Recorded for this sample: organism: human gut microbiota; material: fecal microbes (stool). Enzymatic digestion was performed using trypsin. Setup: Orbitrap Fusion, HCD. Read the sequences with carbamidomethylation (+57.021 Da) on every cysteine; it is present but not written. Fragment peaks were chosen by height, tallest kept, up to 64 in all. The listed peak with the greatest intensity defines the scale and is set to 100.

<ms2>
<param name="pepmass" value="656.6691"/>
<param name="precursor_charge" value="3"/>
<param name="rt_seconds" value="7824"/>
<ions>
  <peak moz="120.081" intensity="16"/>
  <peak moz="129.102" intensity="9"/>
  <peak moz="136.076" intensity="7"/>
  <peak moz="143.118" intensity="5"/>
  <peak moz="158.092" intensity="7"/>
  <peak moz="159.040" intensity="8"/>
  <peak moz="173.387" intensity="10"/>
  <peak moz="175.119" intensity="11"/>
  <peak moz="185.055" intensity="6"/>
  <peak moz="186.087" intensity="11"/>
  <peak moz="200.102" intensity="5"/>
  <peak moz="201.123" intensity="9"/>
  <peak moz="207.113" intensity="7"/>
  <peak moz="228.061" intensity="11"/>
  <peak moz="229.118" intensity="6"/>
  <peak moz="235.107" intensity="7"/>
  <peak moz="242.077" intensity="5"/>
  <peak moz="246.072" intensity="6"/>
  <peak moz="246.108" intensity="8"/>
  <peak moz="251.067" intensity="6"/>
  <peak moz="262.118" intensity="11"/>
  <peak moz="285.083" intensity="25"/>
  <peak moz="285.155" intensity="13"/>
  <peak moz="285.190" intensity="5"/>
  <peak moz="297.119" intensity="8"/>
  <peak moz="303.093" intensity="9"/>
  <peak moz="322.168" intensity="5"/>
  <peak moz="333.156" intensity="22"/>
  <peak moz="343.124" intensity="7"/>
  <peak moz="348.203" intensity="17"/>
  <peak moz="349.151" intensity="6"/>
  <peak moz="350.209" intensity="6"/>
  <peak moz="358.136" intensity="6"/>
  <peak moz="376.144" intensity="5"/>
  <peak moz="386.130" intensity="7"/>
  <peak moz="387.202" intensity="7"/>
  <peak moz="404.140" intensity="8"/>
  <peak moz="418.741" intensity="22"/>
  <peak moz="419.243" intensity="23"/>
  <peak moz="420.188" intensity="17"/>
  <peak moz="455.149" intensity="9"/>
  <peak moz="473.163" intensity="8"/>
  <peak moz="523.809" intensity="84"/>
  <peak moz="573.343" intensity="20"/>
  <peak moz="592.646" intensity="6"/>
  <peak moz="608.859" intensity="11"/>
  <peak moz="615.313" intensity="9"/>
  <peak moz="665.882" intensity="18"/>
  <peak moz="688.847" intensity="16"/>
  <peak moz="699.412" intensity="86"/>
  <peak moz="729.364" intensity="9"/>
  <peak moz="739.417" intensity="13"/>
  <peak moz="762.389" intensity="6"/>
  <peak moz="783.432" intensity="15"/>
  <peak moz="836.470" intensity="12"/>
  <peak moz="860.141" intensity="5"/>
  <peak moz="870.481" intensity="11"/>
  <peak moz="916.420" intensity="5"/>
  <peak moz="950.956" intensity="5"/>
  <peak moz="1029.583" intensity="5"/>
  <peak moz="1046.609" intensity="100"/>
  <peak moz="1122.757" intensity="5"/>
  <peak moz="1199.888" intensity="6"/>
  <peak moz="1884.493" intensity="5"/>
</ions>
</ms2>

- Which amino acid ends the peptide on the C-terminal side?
  R = arginine.

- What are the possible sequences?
  [+43.0058]-DSGTSFNAVPLHPNTVLR
How sure: 90%

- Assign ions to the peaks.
  y1 at 175.12, y6 at 699.41, y6++ at 350.21, y7 at 836.47, y7++ at 418.74, y9 at 1046.61, y9++ at 523.81, y10++ at 573.34, y11++ at 608.86, y12++ at 665.88, y13++ at 739.42, b1 at 159.04, b2 at 246.07, b3 at 303.09, b4 at 404.14, y1-NH3 at 158.09, y9-NH3 at 1029.58, b2-H2O at 228.06, b3-H2O at 285.08, b4-H2O at 386.13, b5-H2O at 473.16, a4 at 376.14, internal-NA at 186.09, internal-TV at 201.12, internal-SF-CO at 207.11, internal-SF at 235.11, internal-SGT at 246.11, internal-FN at 262.12, internal-NAV at 285.16, internal-FNA at 333.16, internal-PLH at 348.20, internal-SFN at 349.15, internal-SFNA at 420.19, immonium F at 120.08, y7++ iso1 at 419.24

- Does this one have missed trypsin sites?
  Missed sites: 0.

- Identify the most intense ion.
  The signal at m/z 1046.609 corresponds to y9, namely the last 9 residues (PLHPNTVLR), charge 1+.